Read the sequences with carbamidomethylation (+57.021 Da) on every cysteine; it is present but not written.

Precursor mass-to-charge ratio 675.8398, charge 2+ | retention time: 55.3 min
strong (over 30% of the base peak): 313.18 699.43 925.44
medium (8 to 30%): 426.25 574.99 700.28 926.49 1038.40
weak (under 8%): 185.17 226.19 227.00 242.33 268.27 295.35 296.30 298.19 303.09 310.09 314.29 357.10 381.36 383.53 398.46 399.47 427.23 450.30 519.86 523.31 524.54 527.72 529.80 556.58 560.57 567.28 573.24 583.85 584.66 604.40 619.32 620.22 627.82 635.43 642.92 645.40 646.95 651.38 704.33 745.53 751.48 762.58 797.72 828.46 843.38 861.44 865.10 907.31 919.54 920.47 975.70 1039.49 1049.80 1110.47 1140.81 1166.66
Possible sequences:
#1 ALQLPEPGLEM(+15.99)H [very strong]
PTMs: oxidation on M11
Formula: C59H95N15O19S
Calculated monoisotopic mass: 1349.6649 Da
Explained intensity: 71%
Bonds covered: 7 of 11
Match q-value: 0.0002
Observed mass: 1349.665 Da
Residues whose order the peaks leave open: A1-L2, P7-L9, M11-H12
Assignments: 185.17 b2 | 303.09 y2 | 313.18 b3 | 426.25 b4 | 427.23 b4 isotope | 519.86 y9²⁺ | 523.31 b5 | 574.99 y10-H2O²⁺ | 583.85 y10²⁺ | 635.43 b6-NH3 | 699.43 y6 | 700.28 y6 isotope | 919.54 b9 | 925.44 y8 | 926.49 y8 isotope | 1038.40 y9 | 1039.49 y9 isotope | 1166.66 y10

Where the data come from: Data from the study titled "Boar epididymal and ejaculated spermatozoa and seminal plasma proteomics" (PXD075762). Sample source (organism): Sus scrofa domesticus. Experimental condition: strain: Pietrain; material: epididymal spermatozoa; health: mature fertile; fraction: gel band 15; extract: SDS extraction, SDS-PAGE in-gel tryptic digest. Enzyme: trypsin. Fragmentation was carried out by CID, with LTQ Orbitrap Velos as the instrument. Fragment m/z values are accurate only to about 0.5.